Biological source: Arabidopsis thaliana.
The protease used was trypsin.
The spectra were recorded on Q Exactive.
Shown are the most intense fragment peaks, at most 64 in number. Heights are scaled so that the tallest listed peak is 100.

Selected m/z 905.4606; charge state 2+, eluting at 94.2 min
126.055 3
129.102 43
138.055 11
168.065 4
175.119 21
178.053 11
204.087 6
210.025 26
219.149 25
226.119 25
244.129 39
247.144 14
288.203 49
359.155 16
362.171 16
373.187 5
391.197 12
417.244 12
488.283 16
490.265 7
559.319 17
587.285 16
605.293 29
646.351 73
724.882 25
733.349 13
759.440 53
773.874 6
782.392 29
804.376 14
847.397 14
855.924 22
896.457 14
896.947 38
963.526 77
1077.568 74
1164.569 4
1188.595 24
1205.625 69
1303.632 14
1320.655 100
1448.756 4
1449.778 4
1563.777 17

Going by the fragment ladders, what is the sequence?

Precursor (2+) at m/z 905.4606: neutral mass 1808.907 Da.

Stepping through the y ions from the C-terminus, beginning from water plus a proton (19.018):
y1 175.119: +156.101 = R
y2 288.203: +113.084 = L/I
y3 417.244: +129.041 = E
y4 488.283: +71.039 = A
y5 559.319: +71.036 = A
y6 646.351: +87.032 = S
y7 759.440: +113.089 = L/I
y9 963.526: +204.086 = a gap that fits F + G (order open)
y10 1077.568: +114.042 = N
y11 1205.625: +128.057 = Q
y12 1320.655: +115.030 = D
y13 1448.756: +128.101 = K
y14 1563.777: +115.021 = D
Last y -> MH+ (whole peptide): 246.14 = a gap that fits F + V (order open)

Series: b; read from: N-terminus; start: a proton (1.007):
b2 247.144: +246.137 = a gap that fits F + V (order open)
b3 362.171: +115.027 = D
b4 490.265: +128.094 = K
b5 605.293: +115.028 = D
b6 733.349: +128.056 = Q
b7 847.397: +114.048 = N
b? 1164.569: +317.172 = a stretch that the mass alone does not identify

What the steps support is [gap 246.137]DKDQN[gap 204.086]LSAAELR; they leave the rest open. Leu and Ile weigh the same, so both are written L.

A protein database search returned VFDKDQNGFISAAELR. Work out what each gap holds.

246.137 = VF (calculated 246.137)
204.086 = GF (calculated 204.090)
Peptide mass: 1808.906 Da (calculated).

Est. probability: 99%
Fragment ions:
| m/z | ion |
|---|---|
| 175.12 | y1 |
| 219.15 | a2 |
| 244.13 | internal DK |
| 247.14 | b2 |
| 288.20 | y2 |
| 359.16 | internal DKD |
| 362.17 | b3 |
| 391.20 | internal FDK |
| 417.24 | y3 |
| 488.28 | y4 |
| 490.27 | b4 |
| 559.32 | y5 |
| 587.29 | b5-H2O |
| 605.29 | b5 |
| 646.35 | y6 |
| 724.88 | y13++ |
| 733.35 | b6 |
| 759.44 | y7 |
| 773.87 | y14-NH3++ |
| 782.39 | y14++ |
| 847.40 | b7 |
| 855.92 | y15++ |
| 896.46 | p-H2O++ |
| 896.95 | p-NH3++ |
| 963.53 | y9 |
| 1077.57 | y10 |
| 1164.57 | b10 |
| 1188.60 | y11-NH3 |
| 1205.63 | y11 |
| 1303.63 | y12-NH3 |
| 1320.66 | y12 |
| 1448.76 | y13 |
| 1563.78 | y14 |